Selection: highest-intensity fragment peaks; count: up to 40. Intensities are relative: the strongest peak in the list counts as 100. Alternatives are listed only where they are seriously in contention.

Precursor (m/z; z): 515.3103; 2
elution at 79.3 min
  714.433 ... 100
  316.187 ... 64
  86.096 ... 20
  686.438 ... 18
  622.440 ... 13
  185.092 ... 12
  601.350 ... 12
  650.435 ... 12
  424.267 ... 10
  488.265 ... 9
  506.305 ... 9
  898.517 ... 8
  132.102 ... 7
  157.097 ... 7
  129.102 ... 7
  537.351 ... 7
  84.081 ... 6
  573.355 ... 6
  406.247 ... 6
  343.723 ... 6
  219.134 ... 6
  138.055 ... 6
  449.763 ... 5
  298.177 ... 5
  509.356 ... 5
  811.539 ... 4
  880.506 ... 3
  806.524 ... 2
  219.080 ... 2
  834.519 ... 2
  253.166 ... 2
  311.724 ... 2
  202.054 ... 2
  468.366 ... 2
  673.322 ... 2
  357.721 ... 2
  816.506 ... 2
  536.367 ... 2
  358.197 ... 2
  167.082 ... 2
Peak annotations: 132.102 [y1], 219.134 [y2], 316.187 [y3], 811.539 [y7], 219.080 [b2], 488.265 [b4], 601.350 [b5], 714.433 [b6], 357.721 [b6²⁺], 406.247 [b7²⁺], 898.517 [b8], 449.763 [b8²⁺], 298.177 [y3-H2O], 424.267 [b4-CH4SO], 537.351 [b5-CH4SO], 650.435 [b6-CH4SO], 834.519 [b8-CH4SO], 880.506 [b8-H2O], 573.355 [a5], 686.438 [a6], 506.305 [precursor-H2O²⁺], 157.097 [internal-PS-CO], 167.082 [internal-PS-H2O], 185.092 [internal-PS], 86.096 [imm. L/I]
First choice: AM[Oxidation]LRLIPSL
Probability correct: 0.99
Mods: oxidation on M2 | Elemental formula: C46H84N12O12S | Theoretical neutral mass: 1028.6052 Da | Bonds covered: 6 of 8 | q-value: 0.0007 | Protein: Cytoplasmic dynein 1 heavy chain 1 (DYNC1H1, Q14204) | Location: 2754-2762 | Observed mass: 1028.606 Da

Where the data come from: The sample was taken from Homo sapiens. Conditions of this sample: run type: fraction series; strain: SK-N-MC expressing HLA-A*02:01; material: cells; health: Ewing sarcoma; treatment: interferon gamma; dose: 100 IU/mL; time: 24 h; extract: HLA class I peptides (bb7.2 immunoprecipitation); fraction: 5. There was no protease digestion in this experiment. Mass spectrometer Orbitrap Fusion, fragmentation HCD.